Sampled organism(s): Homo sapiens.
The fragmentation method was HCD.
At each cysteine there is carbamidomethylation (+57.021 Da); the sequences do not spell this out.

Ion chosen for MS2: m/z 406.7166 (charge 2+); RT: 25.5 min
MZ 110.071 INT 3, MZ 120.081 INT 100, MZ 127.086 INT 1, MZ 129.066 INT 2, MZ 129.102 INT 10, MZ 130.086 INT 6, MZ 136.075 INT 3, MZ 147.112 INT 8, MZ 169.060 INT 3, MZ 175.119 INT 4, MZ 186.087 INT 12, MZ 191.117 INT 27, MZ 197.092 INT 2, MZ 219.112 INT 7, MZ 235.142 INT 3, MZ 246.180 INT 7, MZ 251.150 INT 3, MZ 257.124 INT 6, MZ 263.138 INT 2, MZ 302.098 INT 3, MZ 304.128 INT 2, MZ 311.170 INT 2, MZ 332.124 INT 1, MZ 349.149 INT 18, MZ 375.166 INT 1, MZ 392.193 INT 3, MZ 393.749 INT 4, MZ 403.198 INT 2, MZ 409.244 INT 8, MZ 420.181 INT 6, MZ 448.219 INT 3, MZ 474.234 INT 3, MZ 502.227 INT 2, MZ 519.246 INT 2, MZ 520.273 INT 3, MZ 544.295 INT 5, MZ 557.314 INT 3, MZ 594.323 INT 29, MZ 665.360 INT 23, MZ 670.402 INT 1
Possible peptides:
1. FAGQYVK (confident)
Precursor mass error: -5.2 ppm
Explained intensity: 83%
Bond coverage: 5 of 6
Protein match: Isoleucine--tRNA ligase, cytoplasmic (IARS1, P41252)
Peak labels: Imm-F (120.081); y5 (594.323); a2 (191.117); y6 (665.360); int. GQY (349.149); int. GQ (186.087); y1-H2O (129.102); y1 (147.112); y3 (409.244); y2 (246.180); b2 (219.112); int. AGQ (257.124); y1-NH3 (130.086); int. YV-CO (235.142); Imm-Y (136.075); int. GQYV (448.219); y4-NH3 (520.273); int. AG (129.066); int. YV (263.138)